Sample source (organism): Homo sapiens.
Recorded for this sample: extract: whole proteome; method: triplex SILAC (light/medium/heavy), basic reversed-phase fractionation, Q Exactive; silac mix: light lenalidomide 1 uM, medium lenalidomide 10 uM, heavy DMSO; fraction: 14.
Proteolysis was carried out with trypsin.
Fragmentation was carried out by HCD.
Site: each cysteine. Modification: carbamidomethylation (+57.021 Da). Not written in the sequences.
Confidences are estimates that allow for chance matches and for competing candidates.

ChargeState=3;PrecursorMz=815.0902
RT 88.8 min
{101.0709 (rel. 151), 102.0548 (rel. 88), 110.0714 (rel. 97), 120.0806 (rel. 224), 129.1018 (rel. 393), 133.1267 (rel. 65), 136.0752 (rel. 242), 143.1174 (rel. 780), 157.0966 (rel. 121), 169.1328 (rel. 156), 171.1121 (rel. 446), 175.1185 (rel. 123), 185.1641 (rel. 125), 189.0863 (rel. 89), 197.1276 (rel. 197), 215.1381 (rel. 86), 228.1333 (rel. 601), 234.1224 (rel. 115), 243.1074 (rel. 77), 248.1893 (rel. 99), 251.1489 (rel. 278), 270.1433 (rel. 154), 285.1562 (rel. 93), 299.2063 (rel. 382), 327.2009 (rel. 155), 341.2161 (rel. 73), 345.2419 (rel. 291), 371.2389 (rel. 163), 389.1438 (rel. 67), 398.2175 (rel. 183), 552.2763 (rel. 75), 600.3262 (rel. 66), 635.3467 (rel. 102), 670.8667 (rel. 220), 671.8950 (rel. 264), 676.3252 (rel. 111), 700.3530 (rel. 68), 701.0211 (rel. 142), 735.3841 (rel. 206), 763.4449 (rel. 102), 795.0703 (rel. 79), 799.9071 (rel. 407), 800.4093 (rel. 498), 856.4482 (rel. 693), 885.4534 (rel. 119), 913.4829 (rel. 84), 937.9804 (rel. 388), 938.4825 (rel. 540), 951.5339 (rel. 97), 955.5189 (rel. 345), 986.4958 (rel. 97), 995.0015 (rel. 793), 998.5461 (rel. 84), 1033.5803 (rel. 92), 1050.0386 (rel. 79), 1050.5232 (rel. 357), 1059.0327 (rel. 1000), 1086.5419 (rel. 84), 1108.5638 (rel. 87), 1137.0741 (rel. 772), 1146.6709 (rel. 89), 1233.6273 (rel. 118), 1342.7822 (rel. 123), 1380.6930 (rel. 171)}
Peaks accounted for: y1 175.12, y3 371.24, y11++ 635.35, y12++ 670.87, y13++ 735.38, y14++ 799.91, y15++ 856.45, y16++ 937.98, y17++ 995.00, y18++ 1059.03, y19++ 1108.56, y20++ 1137.07, b2 171.11, b3 228.13, b4 327.20, y17-NH3++ 986.50, y18-NH3++ 1050.52, b6-NH3 552.28, a2 143.12, a4 299.21, int VG-CO 129.10, int VG 157.10, int PV-CO 169.13, int PV 197.13, int QN 243.11, int GVQ 285.16, Imm-Q 101.07, Imm-E 102.05, Imm-Y 136.08, y14++ 13C 800.41, y16++ 13C 938.48
Match: AVGVQNYLEEAAERLNSVEPVR
Est. probability: 99%
Other possibilities: none in contention
Monoisotopic mass: 2442.2503 Da
Precursor mass error: -0.6 ppm
Share of listed intensity explained: 71%
Taxon: Homo sapiens
Measured neutral mass: 2442.249 Da